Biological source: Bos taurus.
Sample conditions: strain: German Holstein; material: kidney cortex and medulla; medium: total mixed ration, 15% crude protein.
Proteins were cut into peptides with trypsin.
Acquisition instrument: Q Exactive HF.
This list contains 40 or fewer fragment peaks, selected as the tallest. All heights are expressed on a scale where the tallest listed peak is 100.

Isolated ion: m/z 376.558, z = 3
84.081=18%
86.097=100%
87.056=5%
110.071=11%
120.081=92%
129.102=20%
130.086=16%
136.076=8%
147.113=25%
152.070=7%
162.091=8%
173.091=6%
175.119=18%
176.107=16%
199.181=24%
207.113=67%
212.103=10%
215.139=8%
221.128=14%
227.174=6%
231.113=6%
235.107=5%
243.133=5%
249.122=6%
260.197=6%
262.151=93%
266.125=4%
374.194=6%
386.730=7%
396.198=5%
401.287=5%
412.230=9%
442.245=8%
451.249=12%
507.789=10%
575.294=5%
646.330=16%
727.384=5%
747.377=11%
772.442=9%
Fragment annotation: 147.11 = y1; 260.20 = y2; 772.44 = y7; 386.73 = y7^2; 451.25 = y8^2; 507.79 = y9^2; 227.17 = b2; 129.10 = y1-18; 130.09 = y1-17; 442.25 = y8-18^2; 199.18 = a2; 84.08 = Imm-K-17; 86.10 = Imm-L/I
Interpretation: LLEAGRPMIK, probability 99%
Elemental formula: C50H90N14O13S
Theoretical neutral mass: 1126.6533 Da
Intensity explained: 37%
Backbone bonds with an ion: 5 of 9
Source protein: Short/branched chain specific acyl-CoA dehydrogenase, mitochondrial (ACADSB, Q5EAD4)
Residues: 356-365
Taxon: Bos taurus
Stretches of unproven order: A4-M8